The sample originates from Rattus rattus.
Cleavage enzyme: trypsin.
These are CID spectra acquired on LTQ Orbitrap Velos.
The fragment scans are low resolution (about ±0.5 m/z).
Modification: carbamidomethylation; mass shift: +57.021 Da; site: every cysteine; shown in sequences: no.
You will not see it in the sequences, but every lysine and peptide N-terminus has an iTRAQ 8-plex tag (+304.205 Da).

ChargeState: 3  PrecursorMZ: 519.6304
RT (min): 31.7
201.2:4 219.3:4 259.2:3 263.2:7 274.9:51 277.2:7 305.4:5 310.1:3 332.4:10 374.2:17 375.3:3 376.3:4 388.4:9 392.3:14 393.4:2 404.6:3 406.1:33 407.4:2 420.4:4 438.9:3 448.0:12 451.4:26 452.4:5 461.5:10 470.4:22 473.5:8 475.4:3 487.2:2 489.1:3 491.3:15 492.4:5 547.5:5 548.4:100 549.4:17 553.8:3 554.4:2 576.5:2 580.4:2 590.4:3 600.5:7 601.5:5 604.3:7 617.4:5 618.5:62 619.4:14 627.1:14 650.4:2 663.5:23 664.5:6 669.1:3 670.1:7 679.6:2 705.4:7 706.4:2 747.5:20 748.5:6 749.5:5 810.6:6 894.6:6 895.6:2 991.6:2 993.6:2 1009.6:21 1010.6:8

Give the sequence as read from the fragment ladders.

A precursor at m/z 519.6304 with charge 3+ means a neutral mass of 1555.869 Da.

y ladder as read from the C-terminus, with water plus a proton (19.018) as the base:
y1 451.4: +432.4 = K(+304.21)
y2 548.4: +97.0 = P
y3 663.5: +115.1 = D
y4 810.6: +147.1 = perhaps F, or M(+15.99)
Whole peptide (MH+) minus the last y ion: 746.3 = residues not identified by this step

b ladder, read from the N-terminal end, beginning with a proton (1.007):
b? 618.5: +617.5 = residues not identified by this step
b? 747.5: +129.0 = E
b? 894.6: +147.1 = perhaps F, or M(+15.99)
b? 1009.6: +115.0 = D
Whole peptide (MH+, less water) minus the last b ion: 529.3 = a gap consistent with K(+304.21) + P

Reading, N- to C-terminus: [gap 617.5]E[gap 147.1]DPK (unresolved stretches are given as masses).

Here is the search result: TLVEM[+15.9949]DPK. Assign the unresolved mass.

Gap 617.5 -> [+304.2054]-TLV (617.406)
Gap 147.1 -> M[+15.9949] (147.035)
The peptide's calculated mass is 1555.874 Da.

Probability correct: 0.99
Peak labels: 274.9 (y2^2); 332.4 (y3^2); 374.2 (b4^2); 406.1 (y4^2); 448.0 (b5^2); 451.4 (y1); 452.4 (y1 iso1); 461.5 (y5-H2O^2); 470.4 (y5^2); 548.4 (y2); 549.4 (y2 iso1); 576.5 (y7^2); 590.4 (a3); 600.5 (b3-H2O); 618.5 (b3); 619.4 (b3 iso1); 663.5 (y3); 664.5 (y3 iso1); 747.5 (b4); 748.5 (b4 iso1); 810.6 (y4); 894.6 (b5); 895.6 (b5 iso1); 991.6 (b6-H2O); 1009.6 (b6); 1010.6 (b6 iso1)